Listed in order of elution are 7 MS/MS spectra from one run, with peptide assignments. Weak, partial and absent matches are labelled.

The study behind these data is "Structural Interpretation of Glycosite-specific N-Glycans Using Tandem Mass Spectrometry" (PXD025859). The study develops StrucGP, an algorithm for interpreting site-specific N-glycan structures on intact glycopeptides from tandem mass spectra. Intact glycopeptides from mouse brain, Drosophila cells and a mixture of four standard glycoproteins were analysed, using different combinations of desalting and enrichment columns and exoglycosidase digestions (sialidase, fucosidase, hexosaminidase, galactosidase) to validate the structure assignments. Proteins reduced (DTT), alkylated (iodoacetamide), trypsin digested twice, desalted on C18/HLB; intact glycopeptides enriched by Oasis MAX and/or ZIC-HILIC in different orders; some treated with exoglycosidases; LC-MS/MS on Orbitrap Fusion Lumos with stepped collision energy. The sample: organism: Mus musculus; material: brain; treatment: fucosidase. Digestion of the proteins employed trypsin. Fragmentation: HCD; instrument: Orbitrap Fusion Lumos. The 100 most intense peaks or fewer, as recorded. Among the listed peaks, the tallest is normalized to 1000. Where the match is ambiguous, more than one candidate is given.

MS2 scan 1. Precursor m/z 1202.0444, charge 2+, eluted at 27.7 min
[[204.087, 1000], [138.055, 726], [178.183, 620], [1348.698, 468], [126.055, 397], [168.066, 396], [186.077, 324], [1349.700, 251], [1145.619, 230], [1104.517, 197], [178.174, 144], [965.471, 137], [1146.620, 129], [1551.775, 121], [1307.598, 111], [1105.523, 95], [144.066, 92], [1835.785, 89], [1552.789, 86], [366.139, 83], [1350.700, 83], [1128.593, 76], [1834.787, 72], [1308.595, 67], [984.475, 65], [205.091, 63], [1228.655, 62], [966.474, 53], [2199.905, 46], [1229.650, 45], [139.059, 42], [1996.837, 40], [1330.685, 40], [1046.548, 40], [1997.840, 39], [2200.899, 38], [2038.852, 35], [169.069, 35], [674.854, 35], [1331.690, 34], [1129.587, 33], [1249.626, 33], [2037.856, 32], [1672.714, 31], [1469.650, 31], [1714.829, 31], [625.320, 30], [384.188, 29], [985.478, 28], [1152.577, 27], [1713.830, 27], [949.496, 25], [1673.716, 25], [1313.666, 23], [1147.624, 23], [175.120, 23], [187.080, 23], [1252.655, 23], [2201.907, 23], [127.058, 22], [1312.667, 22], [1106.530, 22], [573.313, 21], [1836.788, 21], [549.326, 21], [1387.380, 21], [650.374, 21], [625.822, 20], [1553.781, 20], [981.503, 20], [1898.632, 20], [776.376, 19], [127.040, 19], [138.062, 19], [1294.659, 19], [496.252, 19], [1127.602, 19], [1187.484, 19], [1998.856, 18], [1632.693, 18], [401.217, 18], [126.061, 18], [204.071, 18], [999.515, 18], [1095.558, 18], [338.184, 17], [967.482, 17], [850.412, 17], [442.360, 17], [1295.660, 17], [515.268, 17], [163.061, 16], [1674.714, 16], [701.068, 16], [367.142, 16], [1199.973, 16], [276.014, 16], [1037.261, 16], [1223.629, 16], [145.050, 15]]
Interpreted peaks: {"549.33": "y5", "650.37": "y6", "949.50": "y9", "1046.55": "y10", "496.25": "b5", "999.52": "b10", "515.27": "y10-NH3 2+", "981.50": "b10-H2O", "138.06": "HexNAc fragment oxonium", "144.07": "HexNAc fragment oxonium", "168.07": "HexNAc-2H2O oxonium", "186.08": "HexNAc-H2O oxonium", "204.09": "HexNAc oxonium", "366.14": "HexHexNAc oxonium", "573.31": "Y0 2+", "674.85": "Y1 2+", "1145.62": "Y0", "1348.70": "Y1", "1551.78": "Y2", "1713.83": "Y3", "139.06": "HexNAc fragment oxonium isotope", "169.07": "HexNAc-2H2O oxonium isotope", "187.08": "HexNAc-H2O oxonium isotope", "205.09": "HexNAc oxonium isotope", "367.14": "HexHexNAc oxonium isotope", "1146.62": "Y0 isotope", "1147.62": "Y0 2nd isotope", "1349.70": "Y1 isotope", "1350.70": "Y1 2nd isotope", "1552.79": "Y2 isotope", "1553.78": "Y2 2nd isotope", "1714.83": "Y3 isotope"}
Top hit: VPGN[Glycan:HexNAc3Hex4]QTSTTLK [90%]
Modifications: an N-glycan of composition HexNAc3Hex4 on N4 | Molecular formula: C96H163N17O53 | Intensity explained: 56% | Residues the ladder does not order: G3-Q5, S7-L10

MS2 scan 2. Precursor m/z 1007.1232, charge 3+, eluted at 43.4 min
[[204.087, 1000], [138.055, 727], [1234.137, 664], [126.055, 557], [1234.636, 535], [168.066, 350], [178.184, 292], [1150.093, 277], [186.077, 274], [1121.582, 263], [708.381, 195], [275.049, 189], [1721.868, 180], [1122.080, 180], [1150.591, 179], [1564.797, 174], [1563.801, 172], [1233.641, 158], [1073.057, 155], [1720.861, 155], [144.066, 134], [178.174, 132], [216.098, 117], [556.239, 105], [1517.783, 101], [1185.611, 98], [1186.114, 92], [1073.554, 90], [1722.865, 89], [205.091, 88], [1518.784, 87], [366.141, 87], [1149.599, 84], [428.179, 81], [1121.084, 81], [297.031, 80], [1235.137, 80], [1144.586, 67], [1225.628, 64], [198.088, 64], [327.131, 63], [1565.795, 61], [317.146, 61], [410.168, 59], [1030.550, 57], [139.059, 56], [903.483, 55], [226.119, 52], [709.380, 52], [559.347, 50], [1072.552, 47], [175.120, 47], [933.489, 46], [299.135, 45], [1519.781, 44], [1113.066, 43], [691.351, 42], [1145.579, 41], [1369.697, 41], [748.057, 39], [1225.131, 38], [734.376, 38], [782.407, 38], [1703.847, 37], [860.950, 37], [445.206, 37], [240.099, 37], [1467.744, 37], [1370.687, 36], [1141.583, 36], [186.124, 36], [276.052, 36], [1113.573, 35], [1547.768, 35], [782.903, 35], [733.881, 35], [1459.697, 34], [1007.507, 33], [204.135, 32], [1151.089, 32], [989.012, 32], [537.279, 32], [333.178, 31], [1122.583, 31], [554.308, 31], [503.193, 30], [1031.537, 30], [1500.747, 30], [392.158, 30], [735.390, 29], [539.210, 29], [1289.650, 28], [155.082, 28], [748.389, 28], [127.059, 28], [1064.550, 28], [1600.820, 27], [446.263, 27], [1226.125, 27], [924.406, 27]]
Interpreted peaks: {"204.14": "y2", "333.18": "y3", "446.26": "y4", "559.35": "y5", "1185.61": "b11", "186.12": "a2", "138.06": "HexNAc fragment oxonium", "144.07": "HexNAc fragment oxonium", "168.07": "HexNAc-2H2O oxonium", "186.08": "HexNAc-H2O oxonium", "204.09": "HexNAc oxonium", "366.14": "HexHexNAc oxonium", "1517.78": "Y0", "1720.86": "Y1", "139.06": "HexNAc fragment oxonium isotope", "205.09": "HexNAc oxonium isotope", "1518.78": "Y0 isotope", "1519.78": "Y0 2nd isotope", "1721.87": "Y1 isotope", "1722.87": "Y1 2nd isotope"}
Top hit: NVETNNSTVLIEGK with an N-glycan of composition HexNAc5Hex3 (+1501.555 Da) (unlocalised) [90%]

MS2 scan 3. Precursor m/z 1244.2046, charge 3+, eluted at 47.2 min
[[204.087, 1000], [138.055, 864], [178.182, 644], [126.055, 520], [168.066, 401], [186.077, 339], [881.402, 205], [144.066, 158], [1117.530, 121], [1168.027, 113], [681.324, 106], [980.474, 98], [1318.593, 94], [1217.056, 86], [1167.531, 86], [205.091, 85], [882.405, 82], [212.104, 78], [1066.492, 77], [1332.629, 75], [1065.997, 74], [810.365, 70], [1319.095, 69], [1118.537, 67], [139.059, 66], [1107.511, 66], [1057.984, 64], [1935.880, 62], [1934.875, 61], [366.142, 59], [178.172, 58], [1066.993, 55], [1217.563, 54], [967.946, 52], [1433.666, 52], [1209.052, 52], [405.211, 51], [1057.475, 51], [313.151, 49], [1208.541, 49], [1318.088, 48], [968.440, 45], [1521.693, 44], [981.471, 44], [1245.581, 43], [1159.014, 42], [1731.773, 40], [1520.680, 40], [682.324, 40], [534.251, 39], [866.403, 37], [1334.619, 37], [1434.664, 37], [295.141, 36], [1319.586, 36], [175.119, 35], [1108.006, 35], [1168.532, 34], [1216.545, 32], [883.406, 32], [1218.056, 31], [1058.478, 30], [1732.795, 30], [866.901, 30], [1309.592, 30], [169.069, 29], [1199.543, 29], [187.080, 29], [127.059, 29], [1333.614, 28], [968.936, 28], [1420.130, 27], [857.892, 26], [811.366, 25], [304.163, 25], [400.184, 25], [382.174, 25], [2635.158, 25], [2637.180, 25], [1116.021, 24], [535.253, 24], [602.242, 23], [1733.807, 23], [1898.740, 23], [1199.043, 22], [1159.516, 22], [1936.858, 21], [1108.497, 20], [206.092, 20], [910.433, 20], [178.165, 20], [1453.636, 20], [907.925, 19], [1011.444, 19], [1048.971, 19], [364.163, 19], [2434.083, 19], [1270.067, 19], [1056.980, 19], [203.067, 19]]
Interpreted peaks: {"175.12": "y1", "304.16": "y2", "405.21": "y3", "534.25": "y4", "681.32": "y5", "810.37": "y6", "881.40": "y7", "980.47": "y8", "1117.53": "y9", "1332.63": "y11", "1433.67": "y12", "1520.68": "y13", "1731.77": "y15", "866.40": "y15 2+", "1066.00": "y19 2+", "203.07": "b2", "857.89": "y15-NH3 2+", "1056.98": "y19-H2O 2+", "1057.48": "y19-NH3 2+", "138.06": "HexNAc fragment oxonium", "144.07": "HexNAc fragment oxonium", "168.07": "HexNAc-2H2O oxonium", "186.08": "HexNAc-H2O oxonium", "204.09": "HexNAc oxonium", "366.14": "HexHexNAc oxonium", "1216.55": "Y0 2+", "1318.09": "Y1 2+", "2635.16": "Y1", "212.10": "internal PN", "295.14": "internal PNT-H2O", "313.15": "internal PNT", "400.18": "internal PNTS", "139.06": "HexNAc fragment oxonium isotope", "169.07": "HexNAc-2H2O oxonium isotope", "187.08": "HexNAc-H2O oxonium isotope", "205.09": "HexNAc oxonium isotope", "206.09": "HexNAc oxonium 2nd isotope", "535.25": "y4 isotope", "682.32": "y5 isotope", "811.37": "y6 isotope", "866.90": "y15 2+ isotope", "882.41": "y7 isotope", "883.41": "y7 2nd isotope", "981.47": "y8 isotope", "1057.98": "y19-NH3 2+ isotope", "1058.48": "y19-NH3 2+ 2nd isotope", "1066.49": "y19 2+ isotope", "1066.99": "y19 2+ 2nd isotope", "1118.54": "y9 isotope", "1217.06": "Y0 2+ isotope", "1217.56": "Y0 2+ 2nd isotope", "1218.06": "Y0 2+ 3rd isotope", "1318.59": "Y1 2+ isotope", "1319.10": "Y1 2+ 2nd isotope", "1319.59": "Y1 2+ 3rd isotope", "1434.66": "y12 isotope", "1521.69": "y13 isotope"}
Top hit: SDVPNTSPNSTSQHVAEFETER, glycosylated (about 1299 Da of glycan, composition uncertain) [90%]

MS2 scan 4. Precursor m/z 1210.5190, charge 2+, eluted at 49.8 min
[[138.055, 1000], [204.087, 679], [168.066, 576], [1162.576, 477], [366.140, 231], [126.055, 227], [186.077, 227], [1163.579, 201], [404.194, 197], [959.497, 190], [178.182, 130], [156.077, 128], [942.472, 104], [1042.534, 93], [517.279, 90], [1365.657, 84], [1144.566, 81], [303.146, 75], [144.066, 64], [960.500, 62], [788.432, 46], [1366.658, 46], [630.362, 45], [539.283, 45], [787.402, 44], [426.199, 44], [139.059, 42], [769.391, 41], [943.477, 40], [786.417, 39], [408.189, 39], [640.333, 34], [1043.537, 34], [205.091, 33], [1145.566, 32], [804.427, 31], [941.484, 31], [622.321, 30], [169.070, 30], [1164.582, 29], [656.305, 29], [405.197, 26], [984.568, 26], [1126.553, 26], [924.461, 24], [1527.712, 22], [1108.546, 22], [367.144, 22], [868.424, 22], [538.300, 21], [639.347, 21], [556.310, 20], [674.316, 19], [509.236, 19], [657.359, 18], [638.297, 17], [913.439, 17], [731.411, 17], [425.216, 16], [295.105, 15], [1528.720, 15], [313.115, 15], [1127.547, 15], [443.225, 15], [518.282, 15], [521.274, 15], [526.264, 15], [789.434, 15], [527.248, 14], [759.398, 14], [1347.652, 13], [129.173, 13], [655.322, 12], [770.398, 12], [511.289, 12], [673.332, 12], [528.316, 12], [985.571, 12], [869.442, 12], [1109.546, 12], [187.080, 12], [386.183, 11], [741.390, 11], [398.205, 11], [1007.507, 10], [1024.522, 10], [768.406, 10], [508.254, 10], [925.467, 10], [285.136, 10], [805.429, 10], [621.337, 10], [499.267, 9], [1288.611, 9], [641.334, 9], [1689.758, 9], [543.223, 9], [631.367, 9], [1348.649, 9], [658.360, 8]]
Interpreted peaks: no ion series assigned
Top hit: unknown

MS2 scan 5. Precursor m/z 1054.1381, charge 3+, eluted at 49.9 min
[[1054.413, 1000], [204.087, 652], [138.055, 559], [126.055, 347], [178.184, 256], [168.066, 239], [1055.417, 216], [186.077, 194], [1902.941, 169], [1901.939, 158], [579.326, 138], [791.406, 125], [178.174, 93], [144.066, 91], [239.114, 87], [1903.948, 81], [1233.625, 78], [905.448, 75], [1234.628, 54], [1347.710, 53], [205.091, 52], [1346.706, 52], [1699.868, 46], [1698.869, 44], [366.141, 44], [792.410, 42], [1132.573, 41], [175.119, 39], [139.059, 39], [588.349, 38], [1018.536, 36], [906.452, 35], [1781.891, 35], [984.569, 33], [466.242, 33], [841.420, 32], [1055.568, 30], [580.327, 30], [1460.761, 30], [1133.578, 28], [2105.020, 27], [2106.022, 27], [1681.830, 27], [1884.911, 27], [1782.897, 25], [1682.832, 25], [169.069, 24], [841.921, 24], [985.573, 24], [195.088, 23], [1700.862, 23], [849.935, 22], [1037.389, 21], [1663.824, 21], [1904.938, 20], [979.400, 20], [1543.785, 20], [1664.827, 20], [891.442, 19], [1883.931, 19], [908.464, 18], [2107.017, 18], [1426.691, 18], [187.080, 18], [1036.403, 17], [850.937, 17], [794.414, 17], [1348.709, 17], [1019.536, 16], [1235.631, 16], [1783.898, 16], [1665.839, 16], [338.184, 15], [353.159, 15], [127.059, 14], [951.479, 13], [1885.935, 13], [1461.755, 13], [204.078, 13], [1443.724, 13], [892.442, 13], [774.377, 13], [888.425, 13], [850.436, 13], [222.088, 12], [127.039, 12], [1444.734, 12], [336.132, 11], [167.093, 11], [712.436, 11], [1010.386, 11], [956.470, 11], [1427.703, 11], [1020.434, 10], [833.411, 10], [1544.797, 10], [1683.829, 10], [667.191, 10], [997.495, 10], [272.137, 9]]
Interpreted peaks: {"175.12": "y1", "338.18": "y2", "579.33": "y4", "791.41": "y6", "905.45": "y7", "1018.54": "y8", "1132.57": "y9", "1346.71": "y11", "1460.76": "y12", "239.11": "b2", "353.16": "b3", "466.24": "b4", "794.41": "b7", "908.46": "b8", "1233.63": "b11", "774.38": "y6-NH3", "888.43": "y7-NH3", "1443.72": "y12-NH3", "336.13": "b3-NH3", "891.44": "b8-NH3", "138.06": "HexNAc fragment oxonium", "144.07": "HexNAc fragment oxonium", "168.07": "HexNAc-2H2O oxonium", "186.08": "HexNAc-H2O oxonium", "204.09": "HexNAc oxonium", "366.14": "HexHexNAc oxonium", "849.94": "Y0 2+", "951.48": "Y1 2+", "1698.87": "Y0", "1901.94": "Y1", "2105.02": "Y2", "139.06": "HexNAc fragment oxonium isotope", "169.07": "HexNAc-2H2O oxonium isotope", "187.08": "HexNAc-H2O oxonium isotope", "205.09": "HexNAc oxonium isotope", "580.33": "y4 isotope", "792.41": "y6 isotope", "850.44": "Y0 2+ isotope", "850.94": "Y0 2+ 2nd isotope", "892.44": "b8-NH3 isotope", "906.45": "y7 isotope", "1019.54": "y8 isotope", "1133.58": "y9 isotope", "1234.63": "b11 isotope", "1235.63": "b11 2nd isotope", "1347.71": "y11 isotope", "1348.71": "y11 2nd isotope", "1444.73": "y12-NH3 isotope", "1461.76": "y12 isotope", "1699.87": "Y0 isotope", "1700.86": "Y0 2nd isotope", "1902.94": "Y1 isotope", "1903.95": "Y1 2nd isotope", "1904.94": "Y1 3rd isotope", "2106.02": "Y2 isotope", "2107.02": "Y2 2nd isotope"}
Top hit: THN[Glycan:HexNAc4Hex4]LTNLNPDLQYR via the M+1 peak [90%]
Modifications: an N-glycan of composition HexNAc4Hex4 on N3 | Molecular formula: C129H207N27O64 | Intensity explained: 59% | Protein: Neural cell adhesion molecule L1 (L1cam, P11627) | Taxon: Mus musculus | Residues the ladder does not order: T1-H2, P9-D10

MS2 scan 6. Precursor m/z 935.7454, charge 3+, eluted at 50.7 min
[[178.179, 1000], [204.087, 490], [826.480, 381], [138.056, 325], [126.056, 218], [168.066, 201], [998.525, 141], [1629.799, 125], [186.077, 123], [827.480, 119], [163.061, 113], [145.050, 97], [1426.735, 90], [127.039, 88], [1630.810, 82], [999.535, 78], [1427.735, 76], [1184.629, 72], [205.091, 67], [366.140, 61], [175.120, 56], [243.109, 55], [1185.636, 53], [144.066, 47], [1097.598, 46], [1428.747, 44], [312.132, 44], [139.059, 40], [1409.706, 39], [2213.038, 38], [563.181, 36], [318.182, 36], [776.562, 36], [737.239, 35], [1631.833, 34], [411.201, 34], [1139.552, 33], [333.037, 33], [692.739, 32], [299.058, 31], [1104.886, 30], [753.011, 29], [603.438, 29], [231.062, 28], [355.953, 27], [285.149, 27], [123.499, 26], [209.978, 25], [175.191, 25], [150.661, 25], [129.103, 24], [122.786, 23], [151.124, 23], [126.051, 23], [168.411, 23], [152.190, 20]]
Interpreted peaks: {"175.12": "y1", "826.48": "y7", "998.53": "y9", "1097.60": "y10", "1184.63": "y11", "243.11": "b2", "312.13": "b3-H2O", "411.20": "b4-H2O", "138.06": "HexNAc fragment oxonium", "144.07": "HexNAc fragment oxonium", "168.07": "HexNAc-2H2O oxonium", "186.08": "HexNAc-H2O oxonium", "204.09": "HexNAc oxonium", "366.14": "HexHexNAc oxonium", "1426.74": "Y0", "1629.80": "Y1", "139.06": "HexNAc fragment oxonium isotope", "205.09": "HexNAc oxonium isotope", "827.48": "y7 isotope", "999.54": "y9 isotope", "1185.64": "y11 isotope", "1427.74": "Y0 isotope", "1428.75": "Y0 2nd isotope", "1630.81": "Y1 isotope"}
Top hit: N[Glycan:HexNAc2Hex6]QSVGDPNVDLIR [90%]
Modifications: an N-glycan of composition HexNAc2Hex6 on N1 | Molecular formula: C111H185N21O62 | Intensity explained: 55% | Protein: Lysosome membrane protein 2 (Scarb2, O35114) | Taxon: Mus musculus | Residues the ladder does not order: N1-Q2, G5-D6, P7-I12

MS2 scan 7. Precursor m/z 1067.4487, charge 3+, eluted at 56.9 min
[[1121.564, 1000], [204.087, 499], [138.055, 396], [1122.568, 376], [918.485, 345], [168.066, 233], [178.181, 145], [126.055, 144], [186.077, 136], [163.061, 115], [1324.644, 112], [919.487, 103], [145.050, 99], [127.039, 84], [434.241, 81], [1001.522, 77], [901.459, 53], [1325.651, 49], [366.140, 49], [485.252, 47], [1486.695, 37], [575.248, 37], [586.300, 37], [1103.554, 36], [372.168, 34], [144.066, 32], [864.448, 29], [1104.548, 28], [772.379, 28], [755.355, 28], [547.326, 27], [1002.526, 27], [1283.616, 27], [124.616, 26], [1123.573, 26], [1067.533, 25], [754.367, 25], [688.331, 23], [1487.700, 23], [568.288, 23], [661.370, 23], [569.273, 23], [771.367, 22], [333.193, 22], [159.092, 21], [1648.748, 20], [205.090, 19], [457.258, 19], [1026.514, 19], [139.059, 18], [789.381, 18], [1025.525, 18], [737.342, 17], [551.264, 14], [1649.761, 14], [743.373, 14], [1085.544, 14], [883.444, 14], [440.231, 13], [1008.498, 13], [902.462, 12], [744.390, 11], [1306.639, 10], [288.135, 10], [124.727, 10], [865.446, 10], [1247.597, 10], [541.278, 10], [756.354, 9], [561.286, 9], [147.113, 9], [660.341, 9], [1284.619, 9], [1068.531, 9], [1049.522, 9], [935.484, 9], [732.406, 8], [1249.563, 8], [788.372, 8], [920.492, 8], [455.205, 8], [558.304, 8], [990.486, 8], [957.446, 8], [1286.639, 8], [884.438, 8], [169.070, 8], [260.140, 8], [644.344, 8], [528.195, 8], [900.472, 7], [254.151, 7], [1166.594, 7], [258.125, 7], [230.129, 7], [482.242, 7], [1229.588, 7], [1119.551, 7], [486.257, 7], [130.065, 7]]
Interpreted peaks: {"333.19": "y2", "434.24": "y3", "547.33": "y4", "661.37": "y5", "372.17": "b3", "485.25": "b4", "586.30": "b5", "772.38": "b6", "568.29": "b5-H2O", "569.27": "b5-NH3", "754.37": "b6-H2O", "755.36": "b6-NH3", "457.26": "a4", "558.30": "a5", "138.06": "HexNAc fragment oxonium", "144.07": "HexNAc fragment oxonium", "168.07": "HexNAc-2H2O oxonium", "186.08": "HexNAc-H2O oxonium", "204.09": "HexNAc oxonium", "366.14": "HexHexNAc oxonium", "918.49": "Y0", "1121.56": "Y1", "1324.64": "Y2", "1486.70": "Y3", "1648.75": "Y4", "260.14": "internal TW-CO", "288.14": "internal TW", "159.09": "W immonium", "139.06": "HexNAc fragment oxonium isotope", "169.07": "HexNAc-2H2O oxonium isotope", "205.09": "HexNAc oxonium isotope", "486.26": "b4 isotope", "756.35": "b6-NH3 isotope", "919.49": "Y0 isotope", "920.49": "Y0 2nd isotope", "1122.57": "Y1 isotope", "1123.57": "Y1 2nd isotope", "1325.65": "Y2 isotope", "1487.70": "Y3 isotope", "1649.76": "Y4 isotope"}
Top hit: WANITWK plus an N-glycan near 2280 Da; its composition is open, taking the precursor as the M+2 isotope peak [90%]